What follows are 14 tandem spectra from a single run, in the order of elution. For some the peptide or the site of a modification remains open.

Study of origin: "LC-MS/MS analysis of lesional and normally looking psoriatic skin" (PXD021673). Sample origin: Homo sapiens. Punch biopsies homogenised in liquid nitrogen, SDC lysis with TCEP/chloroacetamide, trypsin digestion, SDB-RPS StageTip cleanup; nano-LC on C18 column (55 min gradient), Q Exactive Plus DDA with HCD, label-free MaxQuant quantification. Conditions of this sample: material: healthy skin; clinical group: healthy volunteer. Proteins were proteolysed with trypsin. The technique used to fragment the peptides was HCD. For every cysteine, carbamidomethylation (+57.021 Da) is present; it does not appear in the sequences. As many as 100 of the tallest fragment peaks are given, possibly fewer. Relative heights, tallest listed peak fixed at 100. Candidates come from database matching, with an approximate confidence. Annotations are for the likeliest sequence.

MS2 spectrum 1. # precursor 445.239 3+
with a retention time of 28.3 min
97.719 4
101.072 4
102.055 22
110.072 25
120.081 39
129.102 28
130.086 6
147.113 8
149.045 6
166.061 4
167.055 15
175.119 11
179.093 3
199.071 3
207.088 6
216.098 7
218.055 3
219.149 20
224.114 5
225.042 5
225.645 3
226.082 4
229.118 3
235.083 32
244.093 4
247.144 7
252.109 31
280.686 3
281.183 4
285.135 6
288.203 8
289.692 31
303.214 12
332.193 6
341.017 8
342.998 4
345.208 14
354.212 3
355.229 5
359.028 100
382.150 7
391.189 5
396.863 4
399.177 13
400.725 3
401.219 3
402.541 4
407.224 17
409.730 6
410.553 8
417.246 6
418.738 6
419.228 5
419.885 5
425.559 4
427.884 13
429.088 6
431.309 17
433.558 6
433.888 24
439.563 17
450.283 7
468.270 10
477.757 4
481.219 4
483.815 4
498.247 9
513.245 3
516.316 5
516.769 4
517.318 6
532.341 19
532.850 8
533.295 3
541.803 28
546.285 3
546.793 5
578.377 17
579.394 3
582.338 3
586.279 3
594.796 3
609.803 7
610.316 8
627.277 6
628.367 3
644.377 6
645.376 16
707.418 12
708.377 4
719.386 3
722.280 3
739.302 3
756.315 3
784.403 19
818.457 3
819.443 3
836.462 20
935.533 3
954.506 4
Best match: unidentified
Measured neutral mass: 1332.695 Da

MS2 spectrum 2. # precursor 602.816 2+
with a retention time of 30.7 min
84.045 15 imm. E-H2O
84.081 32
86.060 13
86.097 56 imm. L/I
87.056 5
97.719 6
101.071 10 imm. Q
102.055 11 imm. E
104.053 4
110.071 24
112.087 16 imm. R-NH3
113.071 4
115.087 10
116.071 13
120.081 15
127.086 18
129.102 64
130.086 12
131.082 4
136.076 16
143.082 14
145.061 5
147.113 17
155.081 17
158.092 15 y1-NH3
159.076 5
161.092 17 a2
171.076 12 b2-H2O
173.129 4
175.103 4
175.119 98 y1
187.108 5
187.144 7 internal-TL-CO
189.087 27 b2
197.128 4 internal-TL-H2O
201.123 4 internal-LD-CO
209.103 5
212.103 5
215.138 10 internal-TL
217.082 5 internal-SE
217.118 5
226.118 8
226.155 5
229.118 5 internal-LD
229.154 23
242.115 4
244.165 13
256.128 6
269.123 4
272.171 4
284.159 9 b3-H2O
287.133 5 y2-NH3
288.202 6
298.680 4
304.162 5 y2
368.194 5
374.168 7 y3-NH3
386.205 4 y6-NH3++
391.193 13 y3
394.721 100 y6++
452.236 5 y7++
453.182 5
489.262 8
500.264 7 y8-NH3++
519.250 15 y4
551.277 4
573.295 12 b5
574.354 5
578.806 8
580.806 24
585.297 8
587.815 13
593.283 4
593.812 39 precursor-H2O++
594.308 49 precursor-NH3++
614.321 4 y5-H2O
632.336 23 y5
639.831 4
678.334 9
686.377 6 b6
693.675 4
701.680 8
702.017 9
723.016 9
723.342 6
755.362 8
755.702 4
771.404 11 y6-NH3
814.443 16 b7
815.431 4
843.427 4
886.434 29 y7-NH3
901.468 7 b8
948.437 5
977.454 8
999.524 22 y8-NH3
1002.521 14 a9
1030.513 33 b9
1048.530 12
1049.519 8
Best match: STLDRLQSER, firm, 98%
Species: Homo sapiens; Measured neutral mass: 1203.617 Da

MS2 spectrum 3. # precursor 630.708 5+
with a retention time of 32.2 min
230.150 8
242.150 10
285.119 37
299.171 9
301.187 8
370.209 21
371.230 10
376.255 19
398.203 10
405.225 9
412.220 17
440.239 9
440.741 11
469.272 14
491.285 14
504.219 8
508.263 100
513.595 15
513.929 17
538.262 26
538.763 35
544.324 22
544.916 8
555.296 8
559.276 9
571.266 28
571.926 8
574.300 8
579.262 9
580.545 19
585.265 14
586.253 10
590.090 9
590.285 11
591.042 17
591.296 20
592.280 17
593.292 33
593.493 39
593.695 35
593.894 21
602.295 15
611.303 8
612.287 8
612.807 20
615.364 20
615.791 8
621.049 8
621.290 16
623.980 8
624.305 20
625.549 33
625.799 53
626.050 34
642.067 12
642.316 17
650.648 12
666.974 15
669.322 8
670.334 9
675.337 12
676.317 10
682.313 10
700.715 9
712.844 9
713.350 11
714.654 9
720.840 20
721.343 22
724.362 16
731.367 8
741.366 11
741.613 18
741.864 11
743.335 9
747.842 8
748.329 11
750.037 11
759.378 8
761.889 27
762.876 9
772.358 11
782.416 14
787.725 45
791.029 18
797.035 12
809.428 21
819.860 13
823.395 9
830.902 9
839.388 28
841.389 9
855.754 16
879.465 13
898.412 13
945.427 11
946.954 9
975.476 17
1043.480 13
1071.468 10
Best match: unidentified
Measured neutral mass: 3148.504 Da

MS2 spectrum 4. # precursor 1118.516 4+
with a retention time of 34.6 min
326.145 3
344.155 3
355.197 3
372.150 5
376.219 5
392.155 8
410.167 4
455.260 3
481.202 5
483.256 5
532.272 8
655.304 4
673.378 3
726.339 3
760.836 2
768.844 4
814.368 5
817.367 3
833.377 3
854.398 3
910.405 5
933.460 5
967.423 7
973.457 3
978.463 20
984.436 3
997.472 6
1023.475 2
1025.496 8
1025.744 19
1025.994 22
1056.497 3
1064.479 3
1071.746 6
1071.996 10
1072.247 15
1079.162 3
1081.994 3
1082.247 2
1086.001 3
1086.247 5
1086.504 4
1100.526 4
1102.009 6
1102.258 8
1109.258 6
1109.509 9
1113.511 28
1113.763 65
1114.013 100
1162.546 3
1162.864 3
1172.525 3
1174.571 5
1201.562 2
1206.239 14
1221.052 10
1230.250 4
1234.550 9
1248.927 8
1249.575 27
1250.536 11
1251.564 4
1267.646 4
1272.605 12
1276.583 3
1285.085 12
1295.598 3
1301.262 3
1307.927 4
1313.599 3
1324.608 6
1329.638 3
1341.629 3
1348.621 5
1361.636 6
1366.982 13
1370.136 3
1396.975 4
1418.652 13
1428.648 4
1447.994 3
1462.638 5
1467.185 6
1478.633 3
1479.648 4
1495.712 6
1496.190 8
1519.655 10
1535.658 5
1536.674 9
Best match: no reliable match
Measured neutral mass: 4470.035 Da

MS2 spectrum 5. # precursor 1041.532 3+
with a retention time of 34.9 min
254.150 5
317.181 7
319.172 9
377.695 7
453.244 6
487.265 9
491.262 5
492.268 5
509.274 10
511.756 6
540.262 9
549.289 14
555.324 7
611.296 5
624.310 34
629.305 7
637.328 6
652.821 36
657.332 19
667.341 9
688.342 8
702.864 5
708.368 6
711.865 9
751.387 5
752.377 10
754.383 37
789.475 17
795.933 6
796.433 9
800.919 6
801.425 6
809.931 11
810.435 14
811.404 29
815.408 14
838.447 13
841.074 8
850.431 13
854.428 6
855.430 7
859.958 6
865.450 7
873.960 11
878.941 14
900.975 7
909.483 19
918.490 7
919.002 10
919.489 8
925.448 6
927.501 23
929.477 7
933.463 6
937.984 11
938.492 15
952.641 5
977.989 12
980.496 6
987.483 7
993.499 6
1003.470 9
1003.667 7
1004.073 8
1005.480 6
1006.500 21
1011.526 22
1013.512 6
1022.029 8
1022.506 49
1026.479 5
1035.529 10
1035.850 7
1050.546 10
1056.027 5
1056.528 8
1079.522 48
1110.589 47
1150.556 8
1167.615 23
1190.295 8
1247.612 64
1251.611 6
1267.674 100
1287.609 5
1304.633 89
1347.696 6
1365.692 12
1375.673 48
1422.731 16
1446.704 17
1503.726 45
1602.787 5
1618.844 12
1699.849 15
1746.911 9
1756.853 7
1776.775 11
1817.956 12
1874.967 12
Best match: unassigned
Measured neutral mass: 3121.574 Da

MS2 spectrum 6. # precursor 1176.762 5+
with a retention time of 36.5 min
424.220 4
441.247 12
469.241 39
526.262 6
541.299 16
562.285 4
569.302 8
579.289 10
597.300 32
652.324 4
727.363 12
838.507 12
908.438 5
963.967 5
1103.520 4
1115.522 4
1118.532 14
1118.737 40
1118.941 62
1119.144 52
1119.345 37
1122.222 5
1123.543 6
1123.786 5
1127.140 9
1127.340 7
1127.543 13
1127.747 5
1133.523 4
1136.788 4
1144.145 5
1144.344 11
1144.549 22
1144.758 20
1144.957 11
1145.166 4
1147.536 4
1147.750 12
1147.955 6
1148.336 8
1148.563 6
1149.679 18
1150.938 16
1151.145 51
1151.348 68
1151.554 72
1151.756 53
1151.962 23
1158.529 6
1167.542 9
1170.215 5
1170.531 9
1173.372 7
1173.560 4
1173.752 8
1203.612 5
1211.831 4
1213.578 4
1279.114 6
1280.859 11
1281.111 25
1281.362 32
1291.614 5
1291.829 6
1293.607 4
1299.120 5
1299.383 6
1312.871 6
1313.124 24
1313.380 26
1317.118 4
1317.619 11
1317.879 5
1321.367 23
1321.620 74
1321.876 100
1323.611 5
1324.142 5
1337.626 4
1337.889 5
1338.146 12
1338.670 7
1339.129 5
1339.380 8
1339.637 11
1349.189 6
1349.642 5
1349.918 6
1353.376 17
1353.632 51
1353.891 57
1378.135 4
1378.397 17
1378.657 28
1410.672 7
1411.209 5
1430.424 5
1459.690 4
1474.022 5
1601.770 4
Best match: unassigned
Measured neutral mass: 5878.774 Da

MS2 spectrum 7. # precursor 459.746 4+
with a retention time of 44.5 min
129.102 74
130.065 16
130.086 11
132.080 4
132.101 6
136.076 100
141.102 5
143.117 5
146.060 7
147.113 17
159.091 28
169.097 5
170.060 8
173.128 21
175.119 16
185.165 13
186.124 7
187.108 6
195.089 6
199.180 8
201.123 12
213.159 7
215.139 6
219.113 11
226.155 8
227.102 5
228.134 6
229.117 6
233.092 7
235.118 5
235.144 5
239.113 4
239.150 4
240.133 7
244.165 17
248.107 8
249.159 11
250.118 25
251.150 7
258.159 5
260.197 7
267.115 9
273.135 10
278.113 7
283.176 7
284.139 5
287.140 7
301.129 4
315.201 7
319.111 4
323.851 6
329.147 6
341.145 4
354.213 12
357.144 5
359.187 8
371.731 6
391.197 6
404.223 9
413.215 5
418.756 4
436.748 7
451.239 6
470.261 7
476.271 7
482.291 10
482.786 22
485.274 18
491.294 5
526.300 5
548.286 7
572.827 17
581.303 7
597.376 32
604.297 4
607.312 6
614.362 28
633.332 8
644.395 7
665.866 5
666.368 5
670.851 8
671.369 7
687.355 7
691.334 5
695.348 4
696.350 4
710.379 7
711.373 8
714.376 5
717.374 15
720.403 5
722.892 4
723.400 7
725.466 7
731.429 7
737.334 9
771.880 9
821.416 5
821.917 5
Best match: unassigned
Measured neutral mass: 1834.955 Da

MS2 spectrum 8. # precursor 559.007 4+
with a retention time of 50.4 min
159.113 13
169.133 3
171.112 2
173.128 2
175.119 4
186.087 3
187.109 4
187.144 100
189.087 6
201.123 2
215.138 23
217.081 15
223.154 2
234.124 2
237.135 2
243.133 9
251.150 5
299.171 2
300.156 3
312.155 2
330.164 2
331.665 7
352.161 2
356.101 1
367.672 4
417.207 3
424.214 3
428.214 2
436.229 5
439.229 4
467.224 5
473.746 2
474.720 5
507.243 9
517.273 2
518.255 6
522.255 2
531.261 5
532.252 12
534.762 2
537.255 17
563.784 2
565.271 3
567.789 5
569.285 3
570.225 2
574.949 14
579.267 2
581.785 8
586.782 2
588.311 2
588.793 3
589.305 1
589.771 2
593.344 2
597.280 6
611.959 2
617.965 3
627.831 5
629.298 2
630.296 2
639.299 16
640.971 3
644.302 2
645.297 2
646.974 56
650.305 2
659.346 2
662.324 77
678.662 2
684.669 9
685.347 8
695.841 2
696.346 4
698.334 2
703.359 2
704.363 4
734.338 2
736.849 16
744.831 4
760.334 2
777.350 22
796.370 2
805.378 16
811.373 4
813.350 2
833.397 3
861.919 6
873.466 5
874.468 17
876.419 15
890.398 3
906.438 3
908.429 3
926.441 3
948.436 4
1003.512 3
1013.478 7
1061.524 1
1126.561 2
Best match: unknown
Measured neutral mass: 2231.999 Da

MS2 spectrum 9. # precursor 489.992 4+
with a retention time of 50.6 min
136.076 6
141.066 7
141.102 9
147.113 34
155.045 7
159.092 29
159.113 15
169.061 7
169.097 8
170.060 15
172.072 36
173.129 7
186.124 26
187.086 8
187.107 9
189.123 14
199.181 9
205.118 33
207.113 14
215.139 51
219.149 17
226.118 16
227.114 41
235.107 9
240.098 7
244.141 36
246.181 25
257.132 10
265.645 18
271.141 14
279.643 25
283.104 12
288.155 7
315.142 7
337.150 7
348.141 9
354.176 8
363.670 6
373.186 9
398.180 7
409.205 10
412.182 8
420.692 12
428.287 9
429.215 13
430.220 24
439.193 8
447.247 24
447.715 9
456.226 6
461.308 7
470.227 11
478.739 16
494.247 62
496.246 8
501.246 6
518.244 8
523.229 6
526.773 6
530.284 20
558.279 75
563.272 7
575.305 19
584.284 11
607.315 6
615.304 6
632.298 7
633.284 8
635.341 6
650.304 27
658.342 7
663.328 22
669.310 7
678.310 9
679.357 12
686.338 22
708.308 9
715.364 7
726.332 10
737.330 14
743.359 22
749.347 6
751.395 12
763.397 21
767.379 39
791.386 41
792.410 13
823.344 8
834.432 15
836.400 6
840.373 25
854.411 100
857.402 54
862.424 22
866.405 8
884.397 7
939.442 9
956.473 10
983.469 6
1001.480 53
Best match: no reliable match
Measured neutral mass: 1955.939 Da

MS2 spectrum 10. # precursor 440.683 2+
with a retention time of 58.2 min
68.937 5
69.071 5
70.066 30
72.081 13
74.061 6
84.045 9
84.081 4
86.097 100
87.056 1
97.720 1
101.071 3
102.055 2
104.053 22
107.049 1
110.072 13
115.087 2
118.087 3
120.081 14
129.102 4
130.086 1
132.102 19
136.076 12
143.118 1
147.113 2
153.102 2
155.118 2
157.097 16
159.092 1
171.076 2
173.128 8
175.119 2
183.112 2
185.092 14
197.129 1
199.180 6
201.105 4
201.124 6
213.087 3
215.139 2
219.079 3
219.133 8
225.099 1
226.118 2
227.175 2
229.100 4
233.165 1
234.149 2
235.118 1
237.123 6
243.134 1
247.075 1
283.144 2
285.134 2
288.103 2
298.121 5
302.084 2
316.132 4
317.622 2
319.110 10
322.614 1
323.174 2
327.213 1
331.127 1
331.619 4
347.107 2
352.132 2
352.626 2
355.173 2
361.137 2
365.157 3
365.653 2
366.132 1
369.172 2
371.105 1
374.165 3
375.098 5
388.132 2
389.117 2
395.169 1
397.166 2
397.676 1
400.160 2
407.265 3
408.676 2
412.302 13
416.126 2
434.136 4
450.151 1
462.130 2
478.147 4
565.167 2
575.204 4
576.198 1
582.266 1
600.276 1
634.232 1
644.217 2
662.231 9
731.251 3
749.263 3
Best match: no peptide assigned
Measured neutral mass: 879.351 Da

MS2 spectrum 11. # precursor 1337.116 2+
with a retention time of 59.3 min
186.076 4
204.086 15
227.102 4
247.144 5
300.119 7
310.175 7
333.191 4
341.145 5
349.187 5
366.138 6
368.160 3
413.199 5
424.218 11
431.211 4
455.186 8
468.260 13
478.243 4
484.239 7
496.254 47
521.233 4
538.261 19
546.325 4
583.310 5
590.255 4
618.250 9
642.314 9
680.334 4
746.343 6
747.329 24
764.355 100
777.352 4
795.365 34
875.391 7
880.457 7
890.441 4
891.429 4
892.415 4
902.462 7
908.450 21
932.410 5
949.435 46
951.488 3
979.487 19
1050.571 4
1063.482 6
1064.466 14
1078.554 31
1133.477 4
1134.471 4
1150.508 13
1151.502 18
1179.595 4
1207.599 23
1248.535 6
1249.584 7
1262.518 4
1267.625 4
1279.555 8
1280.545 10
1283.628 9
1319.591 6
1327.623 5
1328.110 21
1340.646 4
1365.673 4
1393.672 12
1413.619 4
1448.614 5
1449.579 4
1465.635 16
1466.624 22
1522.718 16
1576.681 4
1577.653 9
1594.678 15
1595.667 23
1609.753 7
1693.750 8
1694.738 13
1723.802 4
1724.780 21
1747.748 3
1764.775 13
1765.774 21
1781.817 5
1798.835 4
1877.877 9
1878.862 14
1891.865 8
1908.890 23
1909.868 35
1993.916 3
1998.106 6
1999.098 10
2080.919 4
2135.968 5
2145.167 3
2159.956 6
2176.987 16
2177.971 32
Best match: unknown
Measured neutral mass: 2672.217 Da

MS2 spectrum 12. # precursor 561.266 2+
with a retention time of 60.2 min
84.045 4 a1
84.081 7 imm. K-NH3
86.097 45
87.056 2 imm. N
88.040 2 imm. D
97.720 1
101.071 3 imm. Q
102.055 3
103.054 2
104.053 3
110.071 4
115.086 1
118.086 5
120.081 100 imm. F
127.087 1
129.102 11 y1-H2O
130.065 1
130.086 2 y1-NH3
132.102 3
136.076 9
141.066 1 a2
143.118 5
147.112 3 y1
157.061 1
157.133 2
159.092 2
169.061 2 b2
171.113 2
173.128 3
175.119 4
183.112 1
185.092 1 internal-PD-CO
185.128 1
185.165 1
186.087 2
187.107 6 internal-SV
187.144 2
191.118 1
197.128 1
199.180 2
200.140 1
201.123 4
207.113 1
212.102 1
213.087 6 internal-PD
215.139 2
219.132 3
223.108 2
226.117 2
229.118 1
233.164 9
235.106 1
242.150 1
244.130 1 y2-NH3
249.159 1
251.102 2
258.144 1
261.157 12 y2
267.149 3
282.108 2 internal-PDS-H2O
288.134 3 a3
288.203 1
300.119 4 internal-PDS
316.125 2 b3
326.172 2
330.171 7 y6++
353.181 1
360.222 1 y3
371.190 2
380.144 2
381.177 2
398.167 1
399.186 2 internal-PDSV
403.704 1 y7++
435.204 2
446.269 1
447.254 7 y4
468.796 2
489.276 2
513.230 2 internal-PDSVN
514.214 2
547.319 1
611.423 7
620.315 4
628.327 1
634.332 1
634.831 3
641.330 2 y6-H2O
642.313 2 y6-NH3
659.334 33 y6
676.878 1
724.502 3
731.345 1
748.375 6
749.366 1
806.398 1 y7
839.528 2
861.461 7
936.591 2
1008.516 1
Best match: [Gln->pyro-Glu]-QGFFPDSVNK, fair, 75%
Measured neutral mass: 1120.517 Da

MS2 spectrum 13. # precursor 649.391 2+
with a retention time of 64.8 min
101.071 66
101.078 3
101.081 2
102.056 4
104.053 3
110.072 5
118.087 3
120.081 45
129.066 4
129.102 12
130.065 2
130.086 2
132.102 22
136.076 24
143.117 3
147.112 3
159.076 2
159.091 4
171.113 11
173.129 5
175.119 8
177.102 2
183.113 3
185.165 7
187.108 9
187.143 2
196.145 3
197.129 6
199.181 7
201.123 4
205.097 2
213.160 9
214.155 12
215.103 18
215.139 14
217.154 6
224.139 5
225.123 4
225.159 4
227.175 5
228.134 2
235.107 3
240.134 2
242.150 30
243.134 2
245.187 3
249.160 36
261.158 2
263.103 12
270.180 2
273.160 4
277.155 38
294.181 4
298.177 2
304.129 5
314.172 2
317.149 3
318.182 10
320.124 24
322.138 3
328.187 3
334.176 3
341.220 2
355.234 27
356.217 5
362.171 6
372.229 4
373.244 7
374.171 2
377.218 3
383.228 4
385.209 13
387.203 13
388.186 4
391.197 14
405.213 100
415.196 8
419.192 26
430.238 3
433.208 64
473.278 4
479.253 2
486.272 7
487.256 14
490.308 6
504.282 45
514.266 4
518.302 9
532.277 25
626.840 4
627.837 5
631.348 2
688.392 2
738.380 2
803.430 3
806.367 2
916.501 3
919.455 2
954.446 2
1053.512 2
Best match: unidentified
Measured neutral mass: 1296.767 Da

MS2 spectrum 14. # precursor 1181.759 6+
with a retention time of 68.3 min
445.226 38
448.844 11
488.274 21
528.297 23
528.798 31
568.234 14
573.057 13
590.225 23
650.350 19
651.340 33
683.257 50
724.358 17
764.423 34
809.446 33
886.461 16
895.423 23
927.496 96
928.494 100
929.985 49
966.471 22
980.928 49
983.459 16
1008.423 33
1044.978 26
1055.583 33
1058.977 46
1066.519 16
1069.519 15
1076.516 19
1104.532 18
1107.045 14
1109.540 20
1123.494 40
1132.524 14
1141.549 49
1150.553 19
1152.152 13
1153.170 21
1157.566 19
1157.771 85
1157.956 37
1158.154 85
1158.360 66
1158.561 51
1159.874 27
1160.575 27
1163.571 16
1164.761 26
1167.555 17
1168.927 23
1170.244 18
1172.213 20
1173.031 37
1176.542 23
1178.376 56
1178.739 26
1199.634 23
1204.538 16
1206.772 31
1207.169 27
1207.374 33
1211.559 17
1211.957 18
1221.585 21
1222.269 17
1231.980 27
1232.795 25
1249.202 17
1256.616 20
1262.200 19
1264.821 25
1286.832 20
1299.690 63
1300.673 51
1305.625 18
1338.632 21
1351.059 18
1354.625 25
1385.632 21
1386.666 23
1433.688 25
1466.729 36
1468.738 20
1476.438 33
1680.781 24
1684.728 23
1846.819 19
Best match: no reliable match
Measured neutral mass: 7084.510 Da